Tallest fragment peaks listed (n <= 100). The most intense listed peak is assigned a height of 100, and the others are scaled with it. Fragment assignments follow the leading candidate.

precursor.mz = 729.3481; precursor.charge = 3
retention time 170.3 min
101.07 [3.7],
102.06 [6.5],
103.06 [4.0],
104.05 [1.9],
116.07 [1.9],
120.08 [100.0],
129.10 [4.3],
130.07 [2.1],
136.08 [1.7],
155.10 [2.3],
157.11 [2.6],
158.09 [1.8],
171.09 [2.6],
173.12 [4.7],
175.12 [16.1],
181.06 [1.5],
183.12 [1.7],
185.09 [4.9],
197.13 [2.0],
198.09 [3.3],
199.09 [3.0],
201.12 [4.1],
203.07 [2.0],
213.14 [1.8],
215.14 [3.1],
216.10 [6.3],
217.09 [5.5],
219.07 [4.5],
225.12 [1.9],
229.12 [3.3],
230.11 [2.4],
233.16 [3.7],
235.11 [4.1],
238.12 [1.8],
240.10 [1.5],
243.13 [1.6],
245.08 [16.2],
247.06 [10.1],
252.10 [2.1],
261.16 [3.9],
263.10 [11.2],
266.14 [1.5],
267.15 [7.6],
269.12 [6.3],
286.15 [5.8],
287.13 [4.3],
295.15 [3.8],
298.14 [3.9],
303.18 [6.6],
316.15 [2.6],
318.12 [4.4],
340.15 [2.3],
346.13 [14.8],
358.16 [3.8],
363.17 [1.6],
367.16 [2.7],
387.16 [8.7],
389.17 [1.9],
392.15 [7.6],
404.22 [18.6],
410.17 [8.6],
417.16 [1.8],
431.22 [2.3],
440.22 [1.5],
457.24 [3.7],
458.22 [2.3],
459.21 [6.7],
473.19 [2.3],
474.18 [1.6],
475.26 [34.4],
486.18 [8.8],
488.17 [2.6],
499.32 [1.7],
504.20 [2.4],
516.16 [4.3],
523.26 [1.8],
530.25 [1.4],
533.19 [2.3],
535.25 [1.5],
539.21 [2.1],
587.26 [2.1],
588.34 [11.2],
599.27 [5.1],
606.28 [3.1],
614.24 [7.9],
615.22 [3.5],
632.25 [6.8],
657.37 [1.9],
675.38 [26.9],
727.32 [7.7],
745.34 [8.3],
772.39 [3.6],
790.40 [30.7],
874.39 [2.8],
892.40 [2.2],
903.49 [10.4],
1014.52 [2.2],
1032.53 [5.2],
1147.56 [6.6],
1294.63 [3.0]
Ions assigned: imm(F) at 120.08, y4 at 475.26, y7 at 790.40, y6 at 675.38, y3 at 404.22, int DE at 245.08, y1 at 175.12, int PC(+45.99)V at 346.13, int FD at 263.10, y5 at 588.34, y8 at 903.49, int PC(+45.99) at 247.06, int FFD at 410.17, b7 at 745.34, b6-H2O at 614.24, b7-H2O at 727.32, int FF-CO at 267.15, int FDE at 392.15, b6 at 632.25, int PC(+45.99)VL at 459.21, y10 at 1147.56, y2 at 303.18, imm(E) at 102.06, b2 at 216.10, b3-H2O at 269.12, y2-NH3 at 286.15, y9 at 1032.53, b5-NH3 at 516.16, int FD-CO at 235.11, int LF at 261.16, int LDS-H2O at 298.14, int DEL at 358.16, int FF at 295.15, a1 at 101.07, int LF-CO at 233.16, y7-H2O at 772.39, b6-NH3 at 615.22, b2-H2O at 198.09, int LD at 229.12, int PC(+45.99)VLF at 606.28, y11 at 1294.63, b8-H2O at 874.39, b4-NH3 at 367.16, y1-H2O at 157.11, int LDS at 316.15, int TQ at 230.11, int DELD at 473.19, b8 at 892.40, y9-H2O at 1014.52, int FFDE at 539.21, y6-H2O at 657.37, y1-NH3 at 158.09, int LFFD at 523.26, int APC(+45.99)V at 417.16
Possible identities:
* QSAPC(+45.99)VLFFDELDSIATQR, probability 99%
Modifications: methylthio (MMTS) blocking on C5
Formula: C95H148N24O31S2
Theoretical neutral mass: 2185.0184 Da
Precursor error: +1.9 ppm
Matched intensity: 79%
Backbone bonds with an ion: 14 of 18
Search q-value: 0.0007

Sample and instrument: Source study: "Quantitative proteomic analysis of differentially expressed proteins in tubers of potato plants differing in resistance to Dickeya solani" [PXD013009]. The biological source of the sample is Solanum tuberosum. Recorded for this sample: material: tuber tissue. Digestion protease: trypsin. The experiment used Q Exactive as its mass spectrometer.